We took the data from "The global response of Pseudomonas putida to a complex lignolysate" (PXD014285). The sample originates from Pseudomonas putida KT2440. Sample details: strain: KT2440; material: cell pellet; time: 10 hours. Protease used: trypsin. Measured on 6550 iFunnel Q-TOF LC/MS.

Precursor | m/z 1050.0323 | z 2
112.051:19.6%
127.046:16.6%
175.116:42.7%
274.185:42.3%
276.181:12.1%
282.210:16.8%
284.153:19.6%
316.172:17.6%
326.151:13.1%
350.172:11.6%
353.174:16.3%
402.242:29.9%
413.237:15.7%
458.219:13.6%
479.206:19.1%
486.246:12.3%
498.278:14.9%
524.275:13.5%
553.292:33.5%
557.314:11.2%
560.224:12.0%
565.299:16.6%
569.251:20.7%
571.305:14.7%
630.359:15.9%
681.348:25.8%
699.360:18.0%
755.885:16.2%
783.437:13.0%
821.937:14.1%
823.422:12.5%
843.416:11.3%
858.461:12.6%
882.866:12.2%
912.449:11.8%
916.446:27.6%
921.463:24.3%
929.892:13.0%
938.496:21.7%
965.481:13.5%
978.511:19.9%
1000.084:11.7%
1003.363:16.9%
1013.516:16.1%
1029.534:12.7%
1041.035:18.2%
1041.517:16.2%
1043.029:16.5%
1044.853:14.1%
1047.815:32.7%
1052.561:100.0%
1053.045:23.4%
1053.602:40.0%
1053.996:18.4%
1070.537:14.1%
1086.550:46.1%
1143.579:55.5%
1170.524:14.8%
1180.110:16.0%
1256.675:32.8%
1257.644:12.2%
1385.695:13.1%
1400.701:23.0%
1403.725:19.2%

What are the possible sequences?
1. GSLEALQGSLGGLGNDEVQVR, 0.99

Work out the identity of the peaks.
y1 175.116
y2 274.185
y3 402.242
b5 458.219
b6-18 553.292
b6 571.305
y5 630.359
b7-18 681.348
b7 699.360
y15-18^2 755.885
b9 843.416
y18-18^2 912.449
y8 916.446
y18^2 921.463
b10-18 938.496
b11 1013.516
y9 1029.534
precursor-18^2 1041.035
precursor-17^2 1041.517
b12 1070.537
y10 1086.550
y11 1143.579
y14 1400.701

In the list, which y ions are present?
y1, y2, y3, y5, y8, y9, y10, y11, y14 and y18.

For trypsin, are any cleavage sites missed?
No missed sites.